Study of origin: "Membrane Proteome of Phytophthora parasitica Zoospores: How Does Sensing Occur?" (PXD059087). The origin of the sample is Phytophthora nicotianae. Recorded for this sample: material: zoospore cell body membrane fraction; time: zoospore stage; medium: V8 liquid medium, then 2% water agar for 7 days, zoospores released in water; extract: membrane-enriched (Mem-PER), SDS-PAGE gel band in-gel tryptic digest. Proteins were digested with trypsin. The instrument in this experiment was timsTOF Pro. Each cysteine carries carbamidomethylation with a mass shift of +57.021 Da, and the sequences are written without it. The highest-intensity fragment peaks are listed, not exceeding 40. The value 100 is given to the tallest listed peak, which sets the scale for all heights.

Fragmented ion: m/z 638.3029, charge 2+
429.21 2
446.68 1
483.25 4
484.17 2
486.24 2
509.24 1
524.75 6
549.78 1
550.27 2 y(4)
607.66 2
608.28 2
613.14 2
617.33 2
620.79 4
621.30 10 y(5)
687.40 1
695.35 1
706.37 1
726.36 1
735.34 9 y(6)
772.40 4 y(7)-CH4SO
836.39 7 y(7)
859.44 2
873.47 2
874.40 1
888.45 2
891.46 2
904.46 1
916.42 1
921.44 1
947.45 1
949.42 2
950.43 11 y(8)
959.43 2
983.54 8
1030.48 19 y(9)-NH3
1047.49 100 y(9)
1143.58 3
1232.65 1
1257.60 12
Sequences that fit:
1. DLPNTNADIM[+15.9949]R 0.99
Formula: C51H86N16O20S
Error: -1.0 ppm
Precursor neutral mass: 1274.591 Da
Specificity: one end was not made by the enzyme
Order not fixed by the main ion series: D1-L2, D8-R11